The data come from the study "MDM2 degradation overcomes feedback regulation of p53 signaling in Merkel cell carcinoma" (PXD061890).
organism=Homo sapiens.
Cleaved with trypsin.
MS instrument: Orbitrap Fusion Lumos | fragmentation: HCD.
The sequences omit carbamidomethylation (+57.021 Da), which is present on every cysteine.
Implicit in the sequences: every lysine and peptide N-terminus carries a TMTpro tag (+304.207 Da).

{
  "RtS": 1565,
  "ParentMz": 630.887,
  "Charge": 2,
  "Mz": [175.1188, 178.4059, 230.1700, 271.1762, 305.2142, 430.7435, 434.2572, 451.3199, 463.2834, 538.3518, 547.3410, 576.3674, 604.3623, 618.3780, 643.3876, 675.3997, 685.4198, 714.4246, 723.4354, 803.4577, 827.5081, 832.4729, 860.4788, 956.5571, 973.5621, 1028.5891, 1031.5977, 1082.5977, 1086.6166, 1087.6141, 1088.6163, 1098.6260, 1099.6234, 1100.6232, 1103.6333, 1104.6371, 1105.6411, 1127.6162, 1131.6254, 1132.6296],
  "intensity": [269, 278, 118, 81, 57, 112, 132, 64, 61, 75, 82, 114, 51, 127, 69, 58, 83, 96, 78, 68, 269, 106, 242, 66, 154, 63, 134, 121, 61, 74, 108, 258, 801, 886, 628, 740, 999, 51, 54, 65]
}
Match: ELAGQGLLR [99%]
PTMs: only the fixed ones | Calculated mass: 1259.7522 Da | Explained intensity: 21% | Cleavages seen: 8 of 8 | Organism: Homo sapiens | Observed mass: 1259.759 Da
Fragment matches:
- y1, 175.1188
- y6, 643.3876
- y7, 714.4246
- y8, 827.5081
- b1, 434.2572
- b2, 547.3410
- b3, 618.3780
- b4, 675.3997
- b5, 803.4577
- b6, 860.4788
- b7, 973.5621
- y2-NH3, 271.1762
- cleaved tag, 305.2142